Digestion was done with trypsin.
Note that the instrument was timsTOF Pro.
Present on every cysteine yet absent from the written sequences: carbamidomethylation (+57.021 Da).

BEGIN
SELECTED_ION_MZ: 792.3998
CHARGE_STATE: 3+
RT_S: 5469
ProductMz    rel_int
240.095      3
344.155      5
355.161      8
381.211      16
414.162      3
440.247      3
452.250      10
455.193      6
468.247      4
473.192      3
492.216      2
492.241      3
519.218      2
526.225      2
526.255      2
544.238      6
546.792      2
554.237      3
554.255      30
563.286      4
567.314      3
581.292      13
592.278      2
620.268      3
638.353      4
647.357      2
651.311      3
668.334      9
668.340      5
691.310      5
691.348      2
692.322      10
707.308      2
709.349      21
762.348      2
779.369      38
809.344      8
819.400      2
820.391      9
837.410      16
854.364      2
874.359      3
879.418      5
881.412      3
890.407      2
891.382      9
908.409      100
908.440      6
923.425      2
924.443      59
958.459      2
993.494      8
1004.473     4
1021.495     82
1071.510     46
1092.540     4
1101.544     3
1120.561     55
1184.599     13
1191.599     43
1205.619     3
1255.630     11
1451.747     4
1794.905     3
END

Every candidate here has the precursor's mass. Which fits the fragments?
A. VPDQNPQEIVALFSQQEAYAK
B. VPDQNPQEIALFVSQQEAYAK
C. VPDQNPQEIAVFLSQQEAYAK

Option A: VPDQNPQEIVALFSQQEAYAK.

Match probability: 0.99
Assigned peaks:
  344.155 int(SQQ)
  355.161 int(PQE)
  381.211 y3
  452.250 y4
  468.247 int(PQEI)
  554.255 b5
  563.286 y5-H2O
  567.314 int(PQEIV)
  581.292 y5
  638.353 int(PQEIVA)
  651.311 b6
  691.348 y6-H2O
  692.322 y6-NH3
  709.349 y6
  762.348 b7-NH3
  779.369 b7
  819.400 y7-H2O
  820.391 y7-NH3
  837.410 y7
  890.407 b8-H2O
  891.382 b8-NH3
  908.409 b8
  924.443 y8
  993.494 a9
  1004.473 b9-NH3
  1021.495 b9
  1071.510 y9
  1120.561 b10
  1184.599 y10
  1191.599 b11
  1255.630 y11
  1451.747 b13
  1794.905 b16